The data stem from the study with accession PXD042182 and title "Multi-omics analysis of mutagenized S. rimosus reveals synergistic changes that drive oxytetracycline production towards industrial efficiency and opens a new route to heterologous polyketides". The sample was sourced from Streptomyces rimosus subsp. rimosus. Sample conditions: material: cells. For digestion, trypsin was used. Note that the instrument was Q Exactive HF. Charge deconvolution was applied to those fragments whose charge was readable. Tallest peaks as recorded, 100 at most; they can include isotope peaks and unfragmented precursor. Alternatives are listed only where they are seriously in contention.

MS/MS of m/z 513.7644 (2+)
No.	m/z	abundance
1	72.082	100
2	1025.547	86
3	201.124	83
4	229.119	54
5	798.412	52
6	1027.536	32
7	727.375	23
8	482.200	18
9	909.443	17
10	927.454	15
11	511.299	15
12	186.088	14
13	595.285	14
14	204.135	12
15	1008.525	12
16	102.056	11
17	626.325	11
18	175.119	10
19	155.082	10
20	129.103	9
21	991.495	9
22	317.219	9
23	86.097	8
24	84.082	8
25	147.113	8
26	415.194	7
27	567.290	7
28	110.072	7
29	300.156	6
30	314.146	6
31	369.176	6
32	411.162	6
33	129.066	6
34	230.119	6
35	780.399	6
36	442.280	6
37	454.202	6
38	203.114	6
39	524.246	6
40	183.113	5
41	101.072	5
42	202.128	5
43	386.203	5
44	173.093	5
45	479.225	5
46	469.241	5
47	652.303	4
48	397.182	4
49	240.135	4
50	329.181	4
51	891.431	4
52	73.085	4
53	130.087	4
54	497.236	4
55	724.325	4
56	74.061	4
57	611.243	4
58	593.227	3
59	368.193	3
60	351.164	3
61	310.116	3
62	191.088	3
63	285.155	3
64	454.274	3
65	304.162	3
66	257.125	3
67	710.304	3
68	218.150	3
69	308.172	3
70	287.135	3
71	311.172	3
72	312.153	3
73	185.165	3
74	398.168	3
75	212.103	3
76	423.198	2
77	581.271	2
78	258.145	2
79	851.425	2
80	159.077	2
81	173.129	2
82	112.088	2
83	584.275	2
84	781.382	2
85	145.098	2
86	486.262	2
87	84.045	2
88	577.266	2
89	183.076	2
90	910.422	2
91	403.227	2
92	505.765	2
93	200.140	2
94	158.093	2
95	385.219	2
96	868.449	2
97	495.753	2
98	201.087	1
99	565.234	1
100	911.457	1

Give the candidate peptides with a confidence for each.
  VEATDGHIGK (prob. 99%)

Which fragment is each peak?
72.08 V immonium
73.09 V immonium isotope
74.06 T immonium
84.05 E-H2O immonium
84.08 K-NH3 immonium
86.10 L/I immonium
102.06 E immonium
110.07 H immonium
129.10 y1-H2O
130.09 y1-NH3
145.10 int. AT-CO
147.11 y1
155.08 int. AT-H2O
173.09 int. AT
183.08 int. EA-H2O
201.09 int. EA
201.12 a2
202.13 a2 isotope
204.14 y2
229.12 b2
300.16 b3
308.17 int. GHI
310.12 int. DGH
317.22 y3
411.16 int. TDGH
423.20 int. DGHI
454.27 y4
511.30 y5
626.33 y6
727.38 y7
780.40 y8-H2O
781.38 y8-NH3
798.41 y8
909.44 y9-H2O
910.42 y9-NH3
927.45 y9

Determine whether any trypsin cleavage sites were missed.
None.

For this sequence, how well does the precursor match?
Calculation gives m/z 513.7644, hence an error of +0.1 ppm.